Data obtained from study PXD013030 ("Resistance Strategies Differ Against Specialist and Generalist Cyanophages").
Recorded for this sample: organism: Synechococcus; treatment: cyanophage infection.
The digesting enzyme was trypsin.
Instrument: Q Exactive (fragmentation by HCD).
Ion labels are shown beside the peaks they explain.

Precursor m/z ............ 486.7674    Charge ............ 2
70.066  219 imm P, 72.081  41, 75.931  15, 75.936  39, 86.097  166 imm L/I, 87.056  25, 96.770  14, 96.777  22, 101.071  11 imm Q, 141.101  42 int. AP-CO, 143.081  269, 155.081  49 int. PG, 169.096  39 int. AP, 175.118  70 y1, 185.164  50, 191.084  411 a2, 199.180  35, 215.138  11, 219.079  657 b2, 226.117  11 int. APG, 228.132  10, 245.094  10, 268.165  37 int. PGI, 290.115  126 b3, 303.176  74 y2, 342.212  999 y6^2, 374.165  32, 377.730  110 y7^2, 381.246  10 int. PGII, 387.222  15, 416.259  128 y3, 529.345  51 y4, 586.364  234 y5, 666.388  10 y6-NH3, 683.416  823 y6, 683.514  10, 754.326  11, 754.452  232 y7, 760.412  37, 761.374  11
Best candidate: SMAPGIIQR
Certainty: 0.99
Next best: nothing close
Modified residues: none
Chemical formula: C41H73N13O12S
Error: -2.0 ppm
Share of listed intensity explained: 87%
Bond coverage: 7 of 8
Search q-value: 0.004
Order not fixed by the main ion series: S1-M2